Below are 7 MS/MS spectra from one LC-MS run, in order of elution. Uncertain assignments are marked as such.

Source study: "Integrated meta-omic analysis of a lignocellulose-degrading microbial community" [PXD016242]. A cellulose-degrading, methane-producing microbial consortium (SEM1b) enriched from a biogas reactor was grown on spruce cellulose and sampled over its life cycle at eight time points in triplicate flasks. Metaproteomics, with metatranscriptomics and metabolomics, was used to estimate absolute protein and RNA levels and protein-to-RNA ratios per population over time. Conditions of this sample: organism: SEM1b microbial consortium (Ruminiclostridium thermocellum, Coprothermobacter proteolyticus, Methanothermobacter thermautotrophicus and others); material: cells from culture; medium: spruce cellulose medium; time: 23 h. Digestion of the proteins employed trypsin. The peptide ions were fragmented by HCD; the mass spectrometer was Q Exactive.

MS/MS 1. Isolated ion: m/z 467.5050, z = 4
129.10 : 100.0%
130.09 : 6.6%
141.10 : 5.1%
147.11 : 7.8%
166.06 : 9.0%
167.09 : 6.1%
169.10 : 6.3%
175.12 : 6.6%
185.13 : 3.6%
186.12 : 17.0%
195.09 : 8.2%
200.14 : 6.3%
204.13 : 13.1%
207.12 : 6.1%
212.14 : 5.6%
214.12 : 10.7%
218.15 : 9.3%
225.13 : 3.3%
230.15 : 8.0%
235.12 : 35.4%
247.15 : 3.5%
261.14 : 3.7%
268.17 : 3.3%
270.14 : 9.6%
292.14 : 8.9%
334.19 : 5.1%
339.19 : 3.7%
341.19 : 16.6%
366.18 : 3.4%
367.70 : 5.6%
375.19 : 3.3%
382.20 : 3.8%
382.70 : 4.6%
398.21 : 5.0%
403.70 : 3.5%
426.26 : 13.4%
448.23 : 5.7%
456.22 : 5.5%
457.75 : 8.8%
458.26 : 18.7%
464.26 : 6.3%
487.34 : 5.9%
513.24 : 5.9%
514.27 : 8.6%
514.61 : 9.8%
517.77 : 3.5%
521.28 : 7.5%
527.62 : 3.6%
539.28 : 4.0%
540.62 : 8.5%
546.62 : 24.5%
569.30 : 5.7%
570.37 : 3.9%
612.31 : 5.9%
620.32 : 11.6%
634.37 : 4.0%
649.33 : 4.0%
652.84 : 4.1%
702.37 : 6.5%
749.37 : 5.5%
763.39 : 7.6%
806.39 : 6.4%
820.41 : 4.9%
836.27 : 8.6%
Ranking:
* TKPHVNVGTIGH[Carbamidomethyl]IDHGK: 70%
* something unlisted: 30%
Peak assignments:
y1-H2O: 129.10
y15^3: 546.62
y2-H2O: 186.12
y3: 341.19
y2: 204.13
y14^3 iso1: 514.61
y14^3: 514.27
b2: 230.15
y1: 147.11
y6: 763.39
y1-NH3: 130.09
y13^2: 702.37
b4: 464.26
y5: 569.30
PHVN internal: 448.23
b2-H2O: 212.14
y4: 456.22
PHV internal: 334.19
y7: 820.41
y12^2: 652.84
y6^2: 382.20
b6^2: 339.19
y9^2: 517.77
IDH internal: 366.18

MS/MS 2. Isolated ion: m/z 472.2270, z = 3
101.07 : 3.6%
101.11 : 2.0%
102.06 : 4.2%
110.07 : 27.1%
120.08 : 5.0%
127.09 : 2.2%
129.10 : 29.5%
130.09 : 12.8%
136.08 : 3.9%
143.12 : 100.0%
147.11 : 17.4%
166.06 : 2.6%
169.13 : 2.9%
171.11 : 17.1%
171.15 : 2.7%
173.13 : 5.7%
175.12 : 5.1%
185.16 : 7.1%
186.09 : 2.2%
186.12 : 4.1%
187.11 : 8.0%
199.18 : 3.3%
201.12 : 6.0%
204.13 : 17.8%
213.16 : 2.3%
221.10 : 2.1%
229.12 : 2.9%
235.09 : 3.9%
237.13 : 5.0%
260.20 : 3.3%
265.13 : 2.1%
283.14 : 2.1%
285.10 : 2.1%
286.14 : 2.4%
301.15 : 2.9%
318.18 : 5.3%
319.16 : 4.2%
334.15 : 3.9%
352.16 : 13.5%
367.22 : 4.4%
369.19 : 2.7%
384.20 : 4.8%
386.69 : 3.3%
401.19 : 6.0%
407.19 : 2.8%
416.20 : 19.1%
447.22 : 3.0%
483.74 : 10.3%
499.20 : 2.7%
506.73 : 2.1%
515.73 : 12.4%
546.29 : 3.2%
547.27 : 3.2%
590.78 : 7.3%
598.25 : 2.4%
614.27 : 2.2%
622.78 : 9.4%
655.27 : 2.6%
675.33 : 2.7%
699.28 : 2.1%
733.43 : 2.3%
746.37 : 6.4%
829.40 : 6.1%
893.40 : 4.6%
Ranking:
* GLDVHM[Oxidation]AQ[Deamidated]VENGK: 80%
* GLDVHM[Oxidation]AQVEN[Deamidated]GK: 15%
These differ only in where the modification sits.
From protein: Coenzyme F420 hydrogenase subunit alpha (frhA, P19496); Location: 329-341; Taxon: Methanothermobacter thermautotrophicus
Peak assignments (first sequence):
a2: 143.12
y1-H2O: 129.10
imm(H): 110.07
y2: 204.13
y1: 147.11
b2: 171.11
DVH internal: 352.16
y1-NH3: 130.09
y9^2: 515.73
y9-CH4SO^2: 483.74
y11^2: 622.78
y2-NH3: 187.11
y11-CH4SO^2: 590.78
y7: 746.37
y8-CH4SO: 829.40
LD-CO internal: 201.12
y3: 318.18
VH internal: 237.13
y8: 893.40
imm(E): 102.06
y2-H2O: 186.12
y5: 546.29
y4: 447.22
y3-NH3: 301.15
LD internal: 229.12
DVHM[Oxidation] internal: 499.20
y6: 675.33
b3: 286.14
y11-NH3^2: 614.27
HM[Oxidation] internal: 285.10
y9-H2O^2: 506.73
imm(K): 101.11

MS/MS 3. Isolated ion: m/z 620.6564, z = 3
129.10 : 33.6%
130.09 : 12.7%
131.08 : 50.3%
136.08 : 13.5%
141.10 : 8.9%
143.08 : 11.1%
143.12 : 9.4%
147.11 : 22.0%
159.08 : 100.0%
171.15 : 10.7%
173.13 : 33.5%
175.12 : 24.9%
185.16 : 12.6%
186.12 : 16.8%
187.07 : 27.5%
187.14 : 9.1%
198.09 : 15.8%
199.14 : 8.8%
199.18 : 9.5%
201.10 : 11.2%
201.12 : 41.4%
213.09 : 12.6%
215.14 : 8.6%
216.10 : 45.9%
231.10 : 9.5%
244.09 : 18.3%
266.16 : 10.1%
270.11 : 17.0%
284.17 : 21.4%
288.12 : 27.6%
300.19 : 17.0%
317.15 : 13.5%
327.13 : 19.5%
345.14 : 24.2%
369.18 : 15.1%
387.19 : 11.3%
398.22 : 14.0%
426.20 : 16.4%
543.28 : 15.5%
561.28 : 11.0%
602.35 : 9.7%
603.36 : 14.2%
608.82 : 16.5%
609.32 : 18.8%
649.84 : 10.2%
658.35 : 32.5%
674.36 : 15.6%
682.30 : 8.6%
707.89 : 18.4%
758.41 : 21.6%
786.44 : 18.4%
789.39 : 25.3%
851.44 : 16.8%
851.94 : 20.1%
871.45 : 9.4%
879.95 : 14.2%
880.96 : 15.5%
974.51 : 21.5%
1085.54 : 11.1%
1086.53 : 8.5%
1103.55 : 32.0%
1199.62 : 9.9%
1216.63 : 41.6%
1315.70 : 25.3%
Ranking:
* TGGETVVIEK[Carbamidomethyl]DLYNHK: 75%
* something unlisted: 25%
Peak assignments:
b2: 159.08
a2: 131.08
b3: 216.10
y9: 1216.63
TV internal: 201.12
y1-H2O: 129.10
TV-CO internal: 173.13
y10^2: 658.35
y8: 1103.55
GET internal: 288.12
GE internal: 187.07
y6: 789.39
y10: 1315.70
b4: 345.14
y1: 147.11
y12^2: 758.41
y7: 974.51
y2: 284.17
y14^2 iso1: 851.94
b4-H2O: 327.13
y9^2 iso1: 609.32
y11^2: 707.89
GGE internal: 244.09
GET-H2O internal: 270.11
TVV internal: 300.19
y14^2: 851.44
y9^2: 608.82
b3-H2O: 198.09
y5: 674.36
y8-H2O^2: 543.28
y15^2: 879.95
y3: 398.22
a4: 317.15
imm(Y): 136.08
y1-NH3: 130.09
ET-H2O internal: 213.09
GETV internal: 387.19
y8-H2O: 1085.54
y4: 561.28
VV-CO internal: 171.15
y10-NH3^2: 649.84
y2-H2O: 266.16
y9-NH3: 1199.62
ET internal: 231.10
y15-NH3^2: 871.45
VV internal: 199.14
y8-NH3: 1086.53

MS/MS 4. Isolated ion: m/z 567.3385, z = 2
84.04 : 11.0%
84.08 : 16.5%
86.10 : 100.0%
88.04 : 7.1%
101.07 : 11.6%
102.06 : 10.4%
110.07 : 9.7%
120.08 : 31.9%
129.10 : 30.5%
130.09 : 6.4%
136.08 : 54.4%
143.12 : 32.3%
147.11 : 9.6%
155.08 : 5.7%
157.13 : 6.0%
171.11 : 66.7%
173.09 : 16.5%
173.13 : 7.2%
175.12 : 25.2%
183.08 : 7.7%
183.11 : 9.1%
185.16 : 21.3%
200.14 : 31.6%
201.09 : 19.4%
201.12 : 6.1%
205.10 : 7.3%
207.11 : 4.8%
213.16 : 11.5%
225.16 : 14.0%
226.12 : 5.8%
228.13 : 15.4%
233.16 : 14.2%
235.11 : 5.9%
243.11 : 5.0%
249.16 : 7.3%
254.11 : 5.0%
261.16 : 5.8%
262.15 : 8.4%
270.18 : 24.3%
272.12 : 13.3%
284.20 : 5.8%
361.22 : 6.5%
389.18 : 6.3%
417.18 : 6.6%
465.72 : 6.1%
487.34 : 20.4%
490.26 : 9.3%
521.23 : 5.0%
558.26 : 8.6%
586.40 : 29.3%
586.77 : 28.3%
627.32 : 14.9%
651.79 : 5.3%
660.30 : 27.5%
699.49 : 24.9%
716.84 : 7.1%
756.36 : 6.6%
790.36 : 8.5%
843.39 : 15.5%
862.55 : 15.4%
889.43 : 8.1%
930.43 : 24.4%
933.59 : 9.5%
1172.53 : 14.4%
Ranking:
* Q[Deamidated]AAYLVAIKR: 99%
PTMs: deamidation on Q1; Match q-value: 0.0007; From protein: Glutamate dehydrogenase (gluD, F4LUC0); Location: 401-410; Taxon: Tepidanaerobacter acetatoxydans
Peak assignments:
imm(L/I): 86.10
imm(Y): 136.08
y5: 586.40
y1: 175.12
y6: 699.49
y4: 487.34
b2: 201.09
a2: 173.09
imm(K-NH3): 84.08
y7: 862.55
b3: 272.12
a1: 102.06
y8: 933.59
b2-H2O: 183.08
b4-H2O: 417.18
LVA internal: 284.20
b3-H2O: 254.11

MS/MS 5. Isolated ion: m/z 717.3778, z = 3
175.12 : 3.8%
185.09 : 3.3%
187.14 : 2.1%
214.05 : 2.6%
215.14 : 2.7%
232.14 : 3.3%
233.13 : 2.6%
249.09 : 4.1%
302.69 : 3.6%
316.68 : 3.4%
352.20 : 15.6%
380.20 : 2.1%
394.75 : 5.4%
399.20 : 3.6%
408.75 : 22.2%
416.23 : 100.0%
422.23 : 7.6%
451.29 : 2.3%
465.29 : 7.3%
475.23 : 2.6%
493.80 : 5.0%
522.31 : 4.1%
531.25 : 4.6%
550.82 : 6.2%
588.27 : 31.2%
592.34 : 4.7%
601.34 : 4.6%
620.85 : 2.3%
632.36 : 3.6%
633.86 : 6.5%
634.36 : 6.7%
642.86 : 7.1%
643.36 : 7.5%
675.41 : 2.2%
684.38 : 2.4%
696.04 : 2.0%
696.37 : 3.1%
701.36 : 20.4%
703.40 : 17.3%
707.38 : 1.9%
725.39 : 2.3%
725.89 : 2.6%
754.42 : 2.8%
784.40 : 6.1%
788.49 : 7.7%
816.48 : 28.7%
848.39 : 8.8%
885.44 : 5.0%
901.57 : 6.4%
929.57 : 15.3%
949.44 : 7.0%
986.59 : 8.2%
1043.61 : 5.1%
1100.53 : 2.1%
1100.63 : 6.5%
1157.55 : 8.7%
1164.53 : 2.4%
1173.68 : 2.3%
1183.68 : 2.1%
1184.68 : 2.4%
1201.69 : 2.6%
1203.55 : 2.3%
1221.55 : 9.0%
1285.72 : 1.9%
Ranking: unidentified

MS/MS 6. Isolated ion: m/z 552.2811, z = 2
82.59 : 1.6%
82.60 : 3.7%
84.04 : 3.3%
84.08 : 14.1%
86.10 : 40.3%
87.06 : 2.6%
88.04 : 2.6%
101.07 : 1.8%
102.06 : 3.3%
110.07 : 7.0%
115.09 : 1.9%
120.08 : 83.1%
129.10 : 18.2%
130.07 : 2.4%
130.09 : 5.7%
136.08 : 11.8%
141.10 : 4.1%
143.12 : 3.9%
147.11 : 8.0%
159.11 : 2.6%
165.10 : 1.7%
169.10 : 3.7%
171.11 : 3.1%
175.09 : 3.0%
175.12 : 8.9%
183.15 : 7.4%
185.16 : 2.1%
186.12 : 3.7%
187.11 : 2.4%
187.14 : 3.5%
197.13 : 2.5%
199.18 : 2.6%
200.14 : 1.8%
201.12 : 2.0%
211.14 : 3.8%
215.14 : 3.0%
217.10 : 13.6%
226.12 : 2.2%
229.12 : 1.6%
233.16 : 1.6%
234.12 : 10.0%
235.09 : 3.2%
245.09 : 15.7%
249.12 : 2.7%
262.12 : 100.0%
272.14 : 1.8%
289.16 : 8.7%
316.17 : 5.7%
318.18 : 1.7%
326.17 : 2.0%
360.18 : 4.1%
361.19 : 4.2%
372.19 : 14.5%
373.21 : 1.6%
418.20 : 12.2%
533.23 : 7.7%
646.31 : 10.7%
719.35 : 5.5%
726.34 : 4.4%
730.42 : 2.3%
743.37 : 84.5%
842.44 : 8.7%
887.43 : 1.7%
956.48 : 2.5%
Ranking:
* FNVPLDENR: 99%
PTMs: none; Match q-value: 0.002; From protein: Phosphoglycerate kinase (pgk, A3DBQ0); Location: 25-33; Taxon: Acetivibrio thermocellus
Peak assignments:
b2: 262.12
y6: 743.37
imm(F): 120.08
imm(L/I): 86.10
b2-NH3: 245.09
y6^2: 372.19
y3: 418.20
y5: 646.31
a2: 234.12
y1: 175.12
y2: 289.16
y7: 842.44
y4: 533.23
PL-CO internal: 183.15
y6-NH3: 726.34
b3: 361.19
PL internal: 211.14
imm(E): 102.06
imm(E-H2O): 84.04
imm(D): 88.04
imm(N): 87.06
y8: 956.48
VP internal: 197.13
LD-CO internal: 201.12
PLD internal: 326.17
y2-NH3: 272.14
LD internal: 229.12

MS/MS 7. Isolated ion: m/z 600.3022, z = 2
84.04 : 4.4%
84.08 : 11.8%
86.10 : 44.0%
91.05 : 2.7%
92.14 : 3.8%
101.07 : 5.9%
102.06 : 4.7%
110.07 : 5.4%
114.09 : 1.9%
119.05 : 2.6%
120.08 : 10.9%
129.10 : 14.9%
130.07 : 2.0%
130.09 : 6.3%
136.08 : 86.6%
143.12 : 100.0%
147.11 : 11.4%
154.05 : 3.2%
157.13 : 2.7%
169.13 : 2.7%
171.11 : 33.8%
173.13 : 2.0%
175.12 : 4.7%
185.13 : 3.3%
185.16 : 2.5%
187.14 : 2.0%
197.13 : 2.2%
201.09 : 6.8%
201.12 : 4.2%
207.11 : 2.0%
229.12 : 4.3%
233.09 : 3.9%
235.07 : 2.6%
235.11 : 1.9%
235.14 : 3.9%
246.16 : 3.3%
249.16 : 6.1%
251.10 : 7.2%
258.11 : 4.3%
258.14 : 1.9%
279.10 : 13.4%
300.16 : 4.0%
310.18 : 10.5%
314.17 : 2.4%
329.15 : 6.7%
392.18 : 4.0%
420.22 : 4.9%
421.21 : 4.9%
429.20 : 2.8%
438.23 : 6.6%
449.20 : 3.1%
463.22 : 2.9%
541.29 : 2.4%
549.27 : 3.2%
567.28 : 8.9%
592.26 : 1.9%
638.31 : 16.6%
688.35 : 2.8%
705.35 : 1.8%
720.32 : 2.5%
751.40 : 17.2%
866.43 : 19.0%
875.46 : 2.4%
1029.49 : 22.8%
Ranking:
* AVYDLAQ[Deamidated]QYK: 99%
PTMs: deamidation on Q7; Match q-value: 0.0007; From protein: Glutamate dehydrogenase (COPRO5265_0158, B5Y6Y1); Location: 382-391; Taxon: Coprothermobacter proteolyticus
Peak assignments:
a2: 143.12
imm(Y): 136.08
imm(L/I): 86.10
b2: 171.11
y8: 1029.49
y7: 866.43
y6: 751.40
y5: 638.31
y1-H2O: 129.10
YD internal: 279.10
imm(K-NH3): 84.08
y1: 147.11
y2: 310.18
y4: 567.28
YD-CO internal: 251.10
AQ[Deamidated] internal: 201.09
AQ[Deamidated]Q internal: 329.15
y3: 438.23
y1-NH3: 130.09
imm(Q): 101.07
y3-H2O: 420.22
y3-NH3: 421.21
imm(Q-NH3): 84.04
Q[Deamidated]Q internal: 258.11
DL internal: 229.12
DL-CO internal: 201.12
YDL internal: 392.18
DLA internal: 300.16
LA internal: 185.13
y4-H2O: 549.27
b4: 449.20
YDLA internal: 463.22
DLAQ[Deamidated] internal: 429.20
LA-CO internal: 157.13
LAQ[Deamidated] internal: 314.17